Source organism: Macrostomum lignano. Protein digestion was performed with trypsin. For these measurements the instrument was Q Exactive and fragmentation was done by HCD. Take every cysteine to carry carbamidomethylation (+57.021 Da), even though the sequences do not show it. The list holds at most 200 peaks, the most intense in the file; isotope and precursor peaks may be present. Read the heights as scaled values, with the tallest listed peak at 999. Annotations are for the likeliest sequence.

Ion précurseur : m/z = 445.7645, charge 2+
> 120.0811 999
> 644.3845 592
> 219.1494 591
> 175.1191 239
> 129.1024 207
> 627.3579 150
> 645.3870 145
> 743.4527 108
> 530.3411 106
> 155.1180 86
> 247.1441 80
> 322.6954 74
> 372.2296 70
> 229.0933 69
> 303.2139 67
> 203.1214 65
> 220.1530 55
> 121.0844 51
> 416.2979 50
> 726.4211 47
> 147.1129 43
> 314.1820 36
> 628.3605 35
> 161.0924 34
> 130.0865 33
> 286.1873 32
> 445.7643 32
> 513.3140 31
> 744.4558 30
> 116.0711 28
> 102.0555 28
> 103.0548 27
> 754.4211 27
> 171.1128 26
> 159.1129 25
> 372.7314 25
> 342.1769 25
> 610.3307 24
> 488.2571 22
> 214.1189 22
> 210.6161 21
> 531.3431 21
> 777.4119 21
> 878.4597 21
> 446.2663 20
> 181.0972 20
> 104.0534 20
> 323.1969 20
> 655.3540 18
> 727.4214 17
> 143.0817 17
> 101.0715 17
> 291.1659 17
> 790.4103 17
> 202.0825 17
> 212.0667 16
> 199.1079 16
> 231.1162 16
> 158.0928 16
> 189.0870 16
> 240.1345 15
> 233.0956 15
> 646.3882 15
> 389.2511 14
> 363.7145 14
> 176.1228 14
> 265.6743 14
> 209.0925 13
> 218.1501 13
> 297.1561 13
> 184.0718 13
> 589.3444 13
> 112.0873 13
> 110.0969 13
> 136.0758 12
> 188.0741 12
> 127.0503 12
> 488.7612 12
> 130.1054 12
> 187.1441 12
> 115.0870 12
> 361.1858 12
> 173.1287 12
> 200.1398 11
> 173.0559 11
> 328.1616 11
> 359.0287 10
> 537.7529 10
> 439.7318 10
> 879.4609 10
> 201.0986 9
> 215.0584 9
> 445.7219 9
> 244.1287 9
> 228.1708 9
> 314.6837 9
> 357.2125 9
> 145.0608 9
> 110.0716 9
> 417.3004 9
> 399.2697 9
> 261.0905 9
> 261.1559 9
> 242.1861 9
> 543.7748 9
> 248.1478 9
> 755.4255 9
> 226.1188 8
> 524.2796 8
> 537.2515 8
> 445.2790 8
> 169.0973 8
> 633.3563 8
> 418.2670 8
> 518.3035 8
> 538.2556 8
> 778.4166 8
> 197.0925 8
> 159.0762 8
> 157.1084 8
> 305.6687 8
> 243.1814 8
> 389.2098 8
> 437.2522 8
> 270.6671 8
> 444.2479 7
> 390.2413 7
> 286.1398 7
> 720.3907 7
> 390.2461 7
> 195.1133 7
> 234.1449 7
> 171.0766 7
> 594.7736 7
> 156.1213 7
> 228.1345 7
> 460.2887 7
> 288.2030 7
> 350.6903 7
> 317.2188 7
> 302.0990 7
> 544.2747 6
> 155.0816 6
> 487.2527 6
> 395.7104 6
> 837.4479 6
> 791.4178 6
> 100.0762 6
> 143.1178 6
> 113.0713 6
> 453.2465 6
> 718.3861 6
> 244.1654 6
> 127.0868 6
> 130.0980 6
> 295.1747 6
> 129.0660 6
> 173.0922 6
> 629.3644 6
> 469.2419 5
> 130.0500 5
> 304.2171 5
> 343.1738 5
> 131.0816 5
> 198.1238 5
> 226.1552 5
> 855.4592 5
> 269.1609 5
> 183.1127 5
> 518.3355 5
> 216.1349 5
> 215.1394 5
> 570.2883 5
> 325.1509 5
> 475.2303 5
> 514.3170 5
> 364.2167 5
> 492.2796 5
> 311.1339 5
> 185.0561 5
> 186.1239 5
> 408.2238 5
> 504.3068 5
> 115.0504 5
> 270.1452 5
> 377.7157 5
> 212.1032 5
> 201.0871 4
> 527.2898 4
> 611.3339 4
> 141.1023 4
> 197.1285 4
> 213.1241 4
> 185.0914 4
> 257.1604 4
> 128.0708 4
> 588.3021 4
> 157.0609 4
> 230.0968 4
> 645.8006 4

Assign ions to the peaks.
immonium R-NH3 at 112.0873 | immonium F at 120.0811 | immonium F 13C at 121.0844 | y_1-H2O+ at 157.1084 | y_1-NH3+ at 158.0928 | y_1+ at 175.1191 | y_1+ 13C at 176.1228 | int(VN-CO) at 186.1239 | int(NI-CO) at 200.1398 | int(NN-CO) at 201.0986 | int(VN) at 214.1189 | a_2+ at 219.1494 | a_2+ 13C at 220.1530 | int(NI) at 228.1345 | int(NN) at 229.0933 | int(NN) 13C at 230.0968 | int(IK) at 242.1861 | b_2+ at 247.1441 | b_2+ 13C at 248.1478 | y_4-NH3++ at 257.1604 | y_4++ at 265.6743 | y_2-NH3+ at 286.1873 | y_2+ at 303.2139 | y_2+ 13C at 304.2171 | y_5-NH3++ at 314.1820 | y_5-NH3++ 13C at 314.6837 | y_5++ at 322.6954 | y_5++ 13C at 323.1969 | int(VNN) at 328.1616 | int(NNI) at 342.1769 | b_3-H2O+ at 343.1738 | b_3+ at 361.1858 | y_6-NH3++ at 363.7145 | y_6-NH3++ 13C at 364.2167 | y_6++ at 372.2296 | y_6++ 13C at 372.7314 | y_3-NH3+ at 399.2697 | y_3+ at 416.2979 | y_3+ 13C at 417.3004 | precursor-NH3++ at 437.2522 | precursor++ at 445.7643 | precursor++ 13C at 446.2663 | b_4+ at 475.2303 | y_4-NH3+ at 513.3140 | y_4-NH3+ 13C at 514.3170 | y_4+ at 530.3411 | y_4+ 13C at 531.3431 | y_5-NH3+ at 627.3579 | y_5-NH3+ 13C at 628.3605 | y_5-NH3+ 13C2 at 629.3644 | y_5+ at 644.3845 | y_5+ 13C at 645.3870 | y_5+ 13C2 at 646.3882 | y_6-NH3+ at 726.4211 | y_6-NH3+ 13C at 727.4214 | y_6+ at 743.4527 | y_6+ 13C at 744.4558

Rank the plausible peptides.
FVNNIKR
Probability correct: 0.99

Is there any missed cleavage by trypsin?
missed=1; after K6.

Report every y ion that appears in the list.
y1, y2, y3, y4, y5 and y6.

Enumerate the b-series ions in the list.
b2, b3 and b4.

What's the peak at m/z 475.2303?
Identity of m/z 475.2303: b_4+ - the first 4 residues (FVNN), charge 1+.